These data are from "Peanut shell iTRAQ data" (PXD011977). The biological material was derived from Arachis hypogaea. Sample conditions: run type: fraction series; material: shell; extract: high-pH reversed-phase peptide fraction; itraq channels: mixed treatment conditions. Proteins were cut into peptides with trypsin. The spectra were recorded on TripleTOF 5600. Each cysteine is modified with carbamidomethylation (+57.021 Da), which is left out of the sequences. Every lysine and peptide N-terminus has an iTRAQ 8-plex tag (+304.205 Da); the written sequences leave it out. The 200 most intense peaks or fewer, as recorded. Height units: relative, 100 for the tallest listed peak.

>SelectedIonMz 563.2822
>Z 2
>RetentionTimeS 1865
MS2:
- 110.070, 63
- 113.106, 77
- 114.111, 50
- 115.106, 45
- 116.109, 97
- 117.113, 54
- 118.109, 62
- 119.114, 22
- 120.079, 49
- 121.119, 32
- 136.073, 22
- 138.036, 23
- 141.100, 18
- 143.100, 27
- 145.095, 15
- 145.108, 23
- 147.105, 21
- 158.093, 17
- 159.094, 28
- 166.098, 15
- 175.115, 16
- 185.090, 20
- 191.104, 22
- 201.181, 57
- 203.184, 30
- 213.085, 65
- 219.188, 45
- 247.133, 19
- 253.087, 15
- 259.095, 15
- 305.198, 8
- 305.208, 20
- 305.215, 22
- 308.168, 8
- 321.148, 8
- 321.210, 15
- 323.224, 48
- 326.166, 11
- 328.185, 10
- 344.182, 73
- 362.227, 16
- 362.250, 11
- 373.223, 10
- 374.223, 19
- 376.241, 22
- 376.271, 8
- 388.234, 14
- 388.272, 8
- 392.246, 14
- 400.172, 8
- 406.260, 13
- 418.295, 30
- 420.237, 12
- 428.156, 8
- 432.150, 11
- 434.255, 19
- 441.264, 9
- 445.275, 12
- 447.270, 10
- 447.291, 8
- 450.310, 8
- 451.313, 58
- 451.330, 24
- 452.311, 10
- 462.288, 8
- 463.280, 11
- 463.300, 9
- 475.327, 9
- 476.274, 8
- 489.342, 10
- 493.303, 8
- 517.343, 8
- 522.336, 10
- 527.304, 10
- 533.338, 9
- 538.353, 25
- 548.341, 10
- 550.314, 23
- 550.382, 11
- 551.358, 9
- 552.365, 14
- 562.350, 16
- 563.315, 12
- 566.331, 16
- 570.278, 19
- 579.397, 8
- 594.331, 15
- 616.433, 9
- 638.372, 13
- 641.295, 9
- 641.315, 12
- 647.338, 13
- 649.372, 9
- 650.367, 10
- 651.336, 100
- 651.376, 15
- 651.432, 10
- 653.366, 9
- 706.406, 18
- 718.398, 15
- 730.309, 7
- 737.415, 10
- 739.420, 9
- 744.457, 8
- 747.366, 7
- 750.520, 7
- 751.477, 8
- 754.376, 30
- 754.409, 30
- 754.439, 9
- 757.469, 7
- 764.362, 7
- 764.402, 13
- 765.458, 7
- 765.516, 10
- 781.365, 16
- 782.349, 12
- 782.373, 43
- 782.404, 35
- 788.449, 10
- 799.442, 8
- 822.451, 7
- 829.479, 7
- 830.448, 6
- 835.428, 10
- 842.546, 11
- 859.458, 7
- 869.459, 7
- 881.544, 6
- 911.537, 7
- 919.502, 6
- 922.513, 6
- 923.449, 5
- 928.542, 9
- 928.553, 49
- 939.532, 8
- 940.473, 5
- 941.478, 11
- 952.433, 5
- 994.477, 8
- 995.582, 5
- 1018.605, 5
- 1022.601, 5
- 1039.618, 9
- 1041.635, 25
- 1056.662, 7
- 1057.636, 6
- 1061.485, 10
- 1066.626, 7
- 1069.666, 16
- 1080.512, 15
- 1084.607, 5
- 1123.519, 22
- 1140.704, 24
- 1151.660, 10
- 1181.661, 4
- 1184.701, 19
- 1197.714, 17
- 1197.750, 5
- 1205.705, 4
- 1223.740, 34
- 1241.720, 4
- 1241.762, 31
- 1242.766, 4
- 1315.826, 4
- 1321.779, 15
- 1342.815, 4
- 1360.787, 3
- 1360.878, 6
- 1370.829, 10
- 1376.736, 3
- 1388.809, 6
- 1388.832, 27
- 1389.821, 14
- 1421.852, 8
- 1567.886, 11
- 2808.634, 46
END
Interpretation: TGMGMPDL
Match probability: 90%
Mods: only the fixed ones; Theoretical neutral mass: 1124.5513 Da; Precursor error: -1.3 ppm; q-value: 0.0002; Neutral mass: 1124.550 Da
Fragment assignments: y2 (247.13) | y3 (344.18) | b1 (406.26) | b2 (463.28) | b3 (594.33) | b4 (651.34) | b5 (782.37) | b7 (994.48) | y3-H2O (326.17) | b2-H2O (445.28) | b5-H2O (764.36) | a3 (566.33) | tag ion (305.22) | tag reporter (113.11) | tag reporter (114.11) | tag reporter (115.11) | tag reporter (116.11) | tag reporter (117.11) | tag reporter (118.11) | tag reporter (119.11) | tag reporter (121.12)